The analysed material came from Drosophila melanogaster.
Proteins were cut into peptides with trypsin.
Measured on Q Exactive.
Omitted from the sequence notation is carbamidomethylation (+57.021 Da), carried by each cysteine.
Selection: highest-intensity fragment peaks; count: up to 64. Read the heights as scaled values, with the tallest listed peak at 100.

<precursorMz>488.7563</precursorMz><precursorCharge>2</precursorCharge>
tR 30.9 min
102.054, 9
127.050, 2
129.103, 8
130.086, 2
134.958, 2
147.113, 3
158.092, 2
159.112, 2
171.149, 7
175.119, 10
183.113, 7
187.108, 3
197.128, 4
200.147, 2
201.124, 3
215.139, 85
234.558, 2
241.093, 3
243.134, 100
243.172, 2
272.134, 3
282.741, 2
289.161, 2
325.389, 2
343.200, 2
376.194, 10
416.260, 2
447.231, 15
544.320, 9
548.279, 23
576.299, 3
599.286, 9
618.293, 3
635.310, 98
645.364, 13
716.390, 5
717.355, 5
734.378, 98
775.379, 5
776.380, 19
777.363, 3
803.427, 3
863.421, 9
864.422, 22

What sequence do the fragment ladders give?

Precursor neutral mass is 975.498 Da (m/z 488.7563, charge state 2+).

From a start of water plus a proton (19.018), the y ions read from the C-terminal end:
y1 175.119: +156.101 = R
y2 289.161: +114.042 = N
y3 376.194: +87.033 = S
y4 447.231: +71.037 = A
y5 548.279: +101.048 = T
y6 635.310: +87.031 = S
y7 734.378: +99.068 = V
y8 863.421: +129.043 = E
MH+ - last y ion: 113.08 = L/I

The peptide in the match is LEVSTASNR, at 975.499 Da by calculation. The ladders do not distinguish L from I.

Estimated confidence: firm
Peaks accounted for: 175.12 (y1); 289.16 (y2); 376.19 (y3); 447.23 (y4); 548.28 (y5); 635.31 (y6); 734.38 (y7); 863.42 (y8); 243.13 (b2); 158.09 (y1-NH3); 272.13 (y2-NH3); 717.36 (y7-NH3); 215.14 (a2); 159.11 (int VS-CO); 187.11 (int VS); 102.05 (immonium E)